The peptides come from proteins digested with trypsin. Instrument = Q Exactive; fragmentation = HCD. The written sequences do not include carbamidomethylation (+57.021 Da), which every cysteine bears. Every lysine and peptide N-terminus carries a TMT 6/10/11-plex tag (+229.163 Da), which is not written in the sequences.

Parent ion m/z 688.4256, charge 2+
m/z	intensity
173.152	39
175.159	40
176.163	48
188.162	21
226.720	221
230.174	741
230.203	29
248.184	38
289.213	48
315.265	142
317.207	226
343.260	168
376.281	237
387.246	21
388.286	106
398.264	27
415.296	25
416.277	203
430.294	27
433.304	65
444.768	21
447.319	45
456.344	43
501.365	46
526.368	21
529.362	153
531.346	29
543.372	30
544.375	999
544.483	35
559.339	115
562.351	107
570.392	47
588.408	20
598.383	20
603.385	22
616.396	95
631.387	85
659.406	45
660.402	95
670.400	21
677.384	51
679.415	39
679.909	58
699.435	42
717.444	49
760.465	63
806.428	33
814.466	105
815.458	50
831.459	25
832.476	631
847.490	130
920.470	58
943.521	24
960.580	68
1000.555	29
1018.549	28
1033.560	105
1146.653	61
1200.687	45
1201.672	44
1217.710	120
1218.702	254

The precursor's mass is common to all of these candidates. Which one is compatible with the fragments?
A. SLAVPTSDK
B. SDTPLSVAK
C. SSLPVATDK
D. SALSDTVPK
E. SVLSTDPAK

Best fit: E
Matched fragment ions of the b and y series: 4 for A, 4 for B, 3 for C, 3 for D and 13 for E.

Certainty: secure
Matched peaks: 230.174 tag ion, 289.213 a1, 317.207 b1, 376.281 y1, 388.286 a2, 398.264 b2-H2O, 416.277 b2, 430.294 y2-NH3, 447.319 y2, 501.365 a3, 526.368 y3-H2O, 529.362 b3, 544.375 y3, 588.408 a4, 598.383 b4-H2O, 616.396 b4, 659.406 y4, 679.415 prec-H2O(2+), 679.909 prec-NH3(2+), 699.435 b5-H2O, 717.444 b5, 814.466 b6-H2O, 815.458 b6-H2O 13C, 832.476 b6, 847.490 y6, 960.580 y7, 1000.555 b8
Probable second peptide in the scan: ILNEDEGK (2+), giving 433.304 y2, 456.344 b2, 562.351 y3, 570.392 b3, 677.384 y4, 806.428 y5, 920.470 y6, 943.521 b6, 1033.560 y7